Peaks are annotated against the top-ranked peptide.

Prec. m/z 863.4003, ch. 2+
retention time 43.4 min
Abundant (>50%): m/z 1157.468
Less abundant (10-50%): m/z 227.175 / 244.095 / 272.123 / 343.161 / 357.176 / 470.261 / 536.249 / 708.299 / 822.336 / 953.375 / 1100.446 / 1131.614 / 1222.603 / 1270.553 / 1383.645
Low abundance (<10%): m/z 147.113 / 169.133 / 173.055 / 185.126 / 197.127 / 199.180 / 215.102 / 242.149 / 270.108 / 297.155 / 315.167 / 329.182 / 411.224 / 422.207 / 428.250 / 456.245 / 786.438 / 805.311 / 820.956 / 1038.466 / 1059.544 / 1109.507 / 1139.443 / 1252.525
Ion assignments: y1 (147.113), y4 (422.207), y5 (536.249), y7 (708.299), y8 (822.336), y9 (953.375), y10 (1100.446), y11 (1157.468), y12 (1270.553), y13 (1383.645), b2 (215.102), b3 (272.123), b4 (343.161), b5 (456.245), y8-NH3 (805.311), a4 (315.167), a5 (428.250), internal-DG (173.055), internal-AL (185.126), internal-LL-CO (199.180), internal-LL (227.175), internal-GAL (242.149), internal-DGA (244.095), internal-DGAL (357.176)
Proposed peptide: VDGALLGFMNGDNGSMK 99%
Modified residues: none
Elemental formula: C72H116N20O25S2
Bonds covered: 12 of 16
Neutral mass: 1724.786 Da

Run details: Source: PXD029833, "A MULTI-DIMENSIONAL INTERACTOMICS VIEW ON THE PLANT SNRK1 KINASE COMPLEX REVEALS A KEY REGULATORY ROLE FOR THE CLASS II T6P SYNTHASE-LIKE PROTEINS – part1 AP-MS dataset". Organism(s): Arabidopsis thaliana. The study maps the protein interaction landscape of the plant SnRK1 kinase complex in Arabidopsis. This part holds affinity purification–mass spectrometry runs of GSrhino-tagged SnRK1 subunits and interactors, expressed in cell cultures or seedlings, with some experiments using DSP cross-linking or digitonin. Digestion: trypsin.